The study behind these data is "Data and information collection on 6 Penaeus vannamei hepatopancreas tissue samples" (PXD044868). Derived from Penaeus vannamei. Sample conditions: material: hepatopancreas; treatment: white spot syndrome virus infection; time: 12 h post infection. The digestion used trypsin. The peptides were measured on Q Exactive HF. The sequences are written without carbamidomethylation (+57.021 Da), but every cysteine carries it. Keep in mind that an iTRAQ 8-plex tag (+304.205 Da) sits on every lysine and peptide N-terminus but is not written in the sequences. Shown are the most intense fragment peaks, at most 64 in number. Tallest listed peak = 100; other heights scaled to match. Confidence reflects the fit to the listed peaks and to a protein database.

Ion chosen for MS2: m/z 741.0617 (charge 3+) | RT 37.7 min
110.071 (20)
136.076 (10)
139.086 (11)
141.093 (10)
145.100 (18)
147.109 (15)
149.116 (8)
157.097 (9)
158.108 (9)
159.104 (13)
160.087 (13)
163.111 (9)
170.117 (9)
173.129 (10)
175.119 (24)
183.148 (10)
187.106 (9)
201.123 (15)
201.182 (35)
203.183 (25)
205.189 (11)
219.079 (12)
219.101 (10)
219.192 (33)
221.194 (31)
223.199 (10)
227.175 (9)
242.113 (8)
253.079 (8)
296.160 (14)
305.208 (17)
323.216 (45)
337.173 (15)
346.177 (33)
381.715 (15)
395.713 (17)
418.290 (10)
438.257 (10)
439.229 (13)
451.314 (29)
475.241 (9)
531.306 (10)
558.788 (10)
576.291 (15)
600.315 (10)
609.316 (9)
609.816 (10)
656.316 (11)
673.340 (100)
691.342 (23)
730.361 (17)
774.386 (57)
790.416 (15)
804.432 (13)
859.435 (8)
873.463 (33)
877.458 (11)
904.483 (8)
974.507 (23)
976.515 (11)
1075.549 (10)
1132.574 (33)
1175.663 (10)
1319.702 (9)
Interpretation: LPSSDVSVGTTVTPTGWGR (firm)
Molecular formula: C90[13C]7H157N26[15N]O32 | Calculated mass: 2220.1693 Da | Cleavages seen: 11 of 18 | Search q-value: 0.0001 | Precursor neutral mass: 2220.163 Da | Order taken from the database: P2-D5, V6-V8, G16-G18
Identified fragments: y1 (175.12); y6 2+ (337.17); b1 (418.29); y4 (475.24); y5 (576.29); y6-NH3 (656.32); y6 (673.34); y7 (774.39); b5 (804.43); y8 (873.46); y9 (974.51); y10 (1075.55); y11 (1132.57)